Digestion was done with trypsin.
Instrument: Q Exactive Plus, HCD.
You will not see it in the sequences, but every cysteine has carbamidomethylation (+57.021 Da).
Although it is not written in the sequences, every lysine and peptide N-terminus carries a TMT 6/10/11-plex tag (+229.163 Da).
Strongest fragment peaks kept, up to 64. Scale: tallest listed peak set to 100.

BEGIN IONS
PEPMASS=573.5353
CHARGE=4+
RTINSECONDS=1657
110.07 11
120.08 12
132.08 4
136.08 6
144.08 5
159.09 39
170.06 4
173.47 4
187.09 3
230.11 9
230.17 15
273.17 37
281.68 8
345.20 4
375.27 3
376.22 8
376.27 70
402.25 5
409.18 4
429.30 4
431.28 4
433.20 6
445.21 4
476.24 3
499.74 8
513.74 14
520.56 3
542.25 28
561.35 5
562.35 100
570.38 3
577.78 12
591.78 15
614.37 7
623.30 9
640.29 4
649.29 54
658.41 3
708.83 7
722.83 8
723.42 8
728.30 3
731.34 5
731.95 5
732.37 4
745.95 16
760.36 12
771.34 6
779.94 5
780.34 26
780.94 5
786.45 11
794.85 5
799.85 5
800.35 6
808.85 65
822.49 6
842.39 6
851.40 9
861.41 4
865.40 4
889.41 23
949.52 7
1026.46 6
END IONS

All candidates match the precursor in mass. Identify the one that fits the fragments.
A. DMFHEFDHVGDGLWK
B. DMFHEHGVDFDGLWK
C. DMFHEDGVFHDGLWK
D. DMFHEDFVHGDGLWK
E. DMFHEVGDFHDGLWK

Option B, DMFHEHGVDFDGLWK. Matched b and y ion counts: 14 for A, 20 for B, 14 for C, 14 for D and 14 for E.

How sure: 99%
Fragment ions:
immonium H: 110.07
immonium F: 120.08
immonium W: 159.09
intact tag: 230.17
y2-NH3++: 273.17
y2++: 281.68
b1: 345.20
y1: 376.27
HGVD internal: 409.18
b9+++: 433.20
b5++: 445.21
b2: 476.24
b6++: 513.74
b11+++: 520.56
b7++: 542.25
y2: 562.35
b8++: 591.78
b3: 623.30
b9-H2O++: 640.29
b9++: 649.29
y3-NH3: 658.41
b10++: 722.83
a4: 732.37
b4: 760.36
b11-H2O++: 771.34
b11++: 780.34
b12-H2O++: 799.85
b12-H2O++ iso1: 800.35
b12++: 808.85
a5: 861.41
b13++: 865.40
b5: 889.41
b6: 1026.46